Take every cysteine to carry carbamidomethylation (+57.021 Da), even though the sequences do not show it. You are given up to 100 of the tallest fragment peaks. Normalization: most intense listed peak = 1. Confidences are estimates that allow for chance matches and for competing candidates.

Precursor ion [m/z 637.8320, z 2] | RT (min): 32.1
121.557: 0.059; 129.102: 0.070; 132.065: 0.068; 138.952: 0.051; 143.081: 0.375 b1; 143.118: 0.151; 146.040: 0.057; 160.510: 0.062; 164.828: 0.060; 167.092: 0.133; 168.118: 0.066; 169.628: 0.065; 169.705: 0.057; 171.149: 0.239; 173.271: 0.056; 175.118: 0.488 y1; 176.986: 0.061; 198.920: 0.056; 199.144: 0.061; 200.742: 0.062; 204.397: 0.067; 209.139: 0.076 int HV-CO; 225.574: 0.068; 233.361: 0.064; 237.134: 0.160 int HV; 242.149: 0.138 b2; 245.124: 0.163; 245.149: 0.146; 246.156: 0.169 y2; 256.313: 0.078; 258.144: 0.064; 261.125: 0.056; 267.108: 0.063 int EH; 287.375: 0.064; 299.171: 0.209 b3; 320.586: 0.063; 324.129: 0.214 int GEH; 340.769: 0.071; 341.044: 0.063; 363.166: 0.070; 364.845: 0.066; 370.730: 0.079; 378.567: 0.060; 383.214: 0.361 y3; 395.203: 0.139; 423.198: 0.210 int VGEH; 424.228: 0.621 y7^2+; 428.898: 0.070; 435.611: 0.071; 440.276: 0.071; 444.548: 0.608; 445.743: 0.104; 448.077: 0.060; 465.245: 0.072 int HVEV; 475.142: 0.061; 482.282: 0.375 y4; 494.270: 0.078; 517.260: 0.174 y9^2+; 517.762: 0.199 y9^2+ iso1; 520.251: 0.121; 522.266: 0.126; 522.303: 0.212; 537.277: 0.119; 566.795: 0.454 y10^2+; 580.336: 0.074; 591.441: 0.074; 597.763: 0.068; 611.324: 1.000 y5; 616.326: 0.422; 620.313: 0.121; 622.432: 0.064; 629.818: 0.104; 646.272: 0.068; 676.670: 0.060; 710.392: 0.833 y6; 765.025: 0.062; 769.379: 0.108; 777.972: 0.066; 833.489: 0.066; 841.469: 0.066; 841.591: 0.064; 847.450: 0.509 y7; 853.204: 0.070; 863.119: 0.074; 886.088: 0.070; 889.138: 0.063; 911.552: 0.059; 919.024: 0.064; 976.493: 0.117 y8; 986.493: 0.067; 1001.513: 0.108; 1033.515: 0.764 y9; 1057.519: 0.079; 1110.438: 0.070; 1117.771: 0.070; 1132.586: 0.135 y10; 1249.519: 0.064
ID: (+43.01)-VVGEHVEVHAR, probability 0.99
Elemental formula: C54H87N19O17 | Calculated mass: 1273.6527 Da | Error: -2.6 ppm | Cleavages seen: 10 of 10 | Protein match: Heat shock protein beta-6 (HSPB6, O14558) | Neutral mass: 1273.649 Da

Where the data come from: Sample source (organism): Homo sapiens. The protease here was trypsin. The data were collected using HCD fragmentation.